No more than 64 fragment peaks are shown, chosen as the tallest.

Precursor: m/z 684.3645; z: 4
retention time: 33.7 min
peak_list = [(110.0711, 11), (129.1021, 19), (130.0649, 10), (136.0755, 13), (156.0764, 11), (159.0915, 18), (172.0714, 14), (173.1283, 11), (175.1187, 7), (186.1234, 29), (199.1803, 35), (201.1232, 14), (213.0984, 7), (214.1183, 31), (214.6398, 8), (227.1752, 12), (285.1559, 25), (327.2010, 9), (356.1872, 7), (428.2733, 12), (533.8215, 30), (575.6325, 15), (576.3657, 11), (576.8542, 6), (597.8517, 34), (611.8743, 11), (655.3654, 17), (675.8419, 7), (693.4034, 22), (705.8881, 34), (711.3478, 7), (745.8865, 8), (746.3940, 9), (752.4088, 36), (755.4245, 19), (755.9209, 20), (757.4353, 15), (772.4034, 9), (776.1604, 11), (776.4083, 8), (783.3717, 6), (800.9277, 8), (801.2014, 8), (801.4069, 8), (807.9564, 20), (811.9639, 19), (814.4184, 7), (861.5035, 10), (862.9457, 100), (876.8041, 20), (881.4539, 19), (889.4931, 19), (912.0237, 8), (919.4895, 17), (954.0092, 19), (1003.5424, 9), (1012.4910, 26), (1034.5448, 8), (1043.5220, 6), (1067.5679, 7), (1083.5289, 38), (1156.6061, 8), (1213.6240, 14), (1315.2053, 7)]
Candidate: QLADMGLVEYTQYAPVKLTPQGRR
Probability correct: 90%
Next best: -
Elemental formula: C121H196N34O36S
Monoisotopic mass: 2733.4272 Da
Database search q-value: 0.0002
From protein: Transcriptional regulator MntR (Amuc_0246, B2UME0)
Position in protein: 47-70
Neutral mass: 2733.429 Da
Residues whose order the peaks leave open: Q1-L7, A14-R23
Labelled peaks: 136.0755 -> Y immonium; 175.1187 -> y1; 611.8743 -> y11++; 693.4034 -> y12++; 711.3478 -> b7-H2O; 757.4353 -> y13++; 807.9564 -> y14++; 889.4931 -> y15++; 954.0092 -> y16++; 1003.5424 -> y17++
Likely interfering peptide: NGLAMEPVYAFR/2 at m/z 684.34, with 172.0714 -> b2; 285.1559 -> b3; 752.4088 -> y6; 881.4539 -> y7; 1012.4910 -> y8; 1083.5289 -> y9

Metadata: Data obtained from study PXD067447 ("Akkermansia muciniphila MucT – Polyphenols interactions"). The biological source of the sample is Akkermansia muciniphila ATCC BAA-835. Experimental condition: strain: MucT (ATCC BAA-835); material: cells; medium: basal medium; treatment: vehicle control; time: 12 h. Proteins were digested with trypsin. The mass spectrometer used was Orbitrap Exploris 480, with HCD as the fragmentation method.